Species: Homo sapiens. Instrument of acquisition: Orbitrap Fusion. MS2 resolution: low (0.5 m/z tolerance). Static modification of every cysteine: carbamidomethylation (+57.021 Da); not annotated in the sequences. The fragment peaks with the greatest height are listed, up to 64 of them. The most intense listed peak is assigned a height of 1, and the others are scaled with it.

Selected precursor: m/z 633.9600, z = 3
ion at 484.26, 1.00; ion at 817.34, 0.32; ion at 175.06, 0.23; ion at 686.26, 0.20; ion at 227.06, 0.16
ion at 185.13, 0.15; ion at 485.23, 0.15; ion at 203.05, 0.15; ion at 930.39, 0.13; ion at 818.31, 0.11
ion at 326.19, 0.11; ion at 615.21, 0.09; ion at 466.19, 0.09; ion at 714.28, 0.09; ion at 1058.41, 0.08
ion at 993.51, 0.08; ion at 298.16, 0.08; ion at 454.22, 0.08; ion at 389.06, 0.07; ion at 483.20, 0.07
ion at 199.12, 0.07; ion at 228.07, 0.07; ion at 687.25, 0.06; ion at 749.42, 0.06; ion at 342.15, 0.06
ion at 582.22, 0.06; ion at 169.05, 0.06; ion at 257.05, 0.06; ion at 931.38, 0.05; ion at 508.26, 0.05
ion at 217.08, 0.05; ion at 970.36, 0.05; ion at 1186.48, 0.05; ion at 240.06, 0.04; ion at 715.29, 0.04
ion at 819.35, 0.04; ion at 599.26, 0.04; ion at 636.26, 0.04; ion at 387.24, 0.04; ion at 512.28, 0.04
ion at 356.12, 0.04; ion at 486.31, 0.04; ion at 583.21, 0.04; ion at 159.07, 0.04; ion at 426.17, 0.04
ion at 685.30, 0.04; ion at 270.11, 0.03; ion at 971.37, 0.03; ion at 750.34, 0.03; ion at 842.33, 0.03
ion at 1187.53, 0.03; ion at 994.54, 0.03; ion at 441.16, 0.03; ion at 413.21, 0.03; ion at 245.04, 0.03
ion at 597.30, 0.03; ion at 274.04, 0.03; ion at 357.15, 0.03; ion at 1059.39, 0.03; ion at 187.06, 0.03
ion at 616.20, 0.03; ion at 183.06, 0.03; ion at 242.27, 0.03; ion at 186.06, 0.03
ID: AMADPEVQQIMSDPAMR[+10.0083]
Conf.: 99%
Chemical formula: C71[13C]6H128N18[15N]4O27S3
Monoisotopic mass: 1898.8564 Da
Precursor error: +0.9 ppm
Bond coverage: 13 of 16
Source protein: Stress-induced-phosphoprotein 1 (STIP1, P31948)
Position in protein: 489-505
Matched peaks: {"175.06": "a2", "185.13": "y1", "203.05": "b2", "274.04": "b3", "298.16": "y2-H2O", "387.24": "y3", "389.06": "b4", "466.19": "y4-H2O or y8^2", "484.26": "y4", "485.23": "y4 13C", "582.22": "y5-NH3", "599.26": "y5", "615.21": "b6", "616.20": "b6 13C", "686.26": "y6", "687.25": "y6 13C", "714.28": "b7", "715.29": "b7 13C", "817.34": "y7", "818.31": "y7 13C", "842.33": "b8", "930.39": "y8", "931.38": "y8 13C", "970.36": "b9", "971.37": "b9 13C", "1058.41": "y9", "1059.39": "y9 13C", "1186.48": "y10", "1187.53": "y10 13C"}